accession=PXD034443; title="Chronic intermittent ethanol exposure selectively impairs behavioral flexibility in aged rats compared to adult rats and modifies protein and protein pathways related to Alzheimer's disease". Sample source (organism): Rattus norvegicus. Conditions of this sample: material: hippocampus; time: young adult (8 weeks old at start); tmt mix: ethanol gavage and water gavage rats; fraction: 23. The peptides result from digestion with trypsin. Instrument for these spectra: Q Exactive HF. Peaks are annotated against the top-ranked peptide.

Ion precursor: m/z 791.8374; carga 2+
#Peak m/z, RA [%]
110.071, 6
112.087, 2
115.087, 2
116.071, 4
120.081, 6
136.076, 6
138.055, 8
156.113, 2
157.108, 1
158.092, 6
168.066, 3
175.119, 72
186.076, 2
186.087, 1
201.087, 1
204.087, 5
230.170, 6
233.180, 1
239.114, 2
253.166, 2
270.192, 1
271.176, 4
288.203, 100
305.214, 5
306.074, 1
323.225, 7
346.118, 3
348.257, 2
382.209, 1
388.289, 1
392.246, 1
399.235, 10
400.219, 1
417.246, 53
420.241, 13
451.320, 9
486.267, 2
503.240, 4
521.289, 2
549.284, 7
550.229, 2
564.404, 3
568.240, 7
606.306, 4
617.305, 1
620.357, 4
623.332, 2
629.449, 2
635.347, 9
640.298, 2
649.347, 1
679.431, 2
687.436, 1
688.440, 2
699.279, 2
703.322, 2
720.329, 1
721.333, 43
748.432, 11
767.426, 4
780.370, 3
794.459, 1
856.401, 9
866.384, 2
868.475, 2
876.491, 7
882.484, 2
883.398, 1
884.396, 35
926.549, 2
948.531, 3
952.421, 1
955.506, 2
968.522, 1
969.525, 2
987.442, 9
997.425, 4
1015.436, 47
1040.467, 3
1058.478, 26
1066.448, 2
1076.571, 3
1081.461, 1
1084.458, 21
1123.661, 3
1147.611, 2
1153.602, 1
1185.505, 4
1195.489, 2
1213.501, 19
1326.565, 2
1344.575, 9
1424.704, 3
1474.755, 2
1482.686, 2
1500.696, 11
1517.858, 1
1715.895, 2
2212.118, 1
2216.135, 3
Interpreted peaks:
- 112.087: imm R-NH3
- 136.076: imm Y
- 157.108: y1-H2O
- 158.092: y1-NH3
- 175.119: y1
- 270.192: y2-H2O
- 271.176: y2-NH3
- 288.203: y2
- 305.214: cleaved tag
- 392.246: a1
- 399.235: y3-H2O
- 400.219: y3-NH3
- 417.246: y3
- 420.241: b1
- 521.289: a2
- 549.284: b2
- 550.229: y4-H2O
- 568.240: y4
- 606.306: b3
- 699.279: y5
- 703.322: b4-H2O
- 721.333: b4
- 856.401: a5
- 866.384: b5-H2O
- 884.396: b5
- 987.442: a6
- 997.425: b6-H2O
- 1015.436: b6
Ranked matches:
1) (tmtpro)-DEGDYMC(triox)ELR - 0.90
Monoisotopic mass: 1581.6612 Da
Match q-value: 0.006
Organism: Rattus norvegicus
Stretches of unproven order: none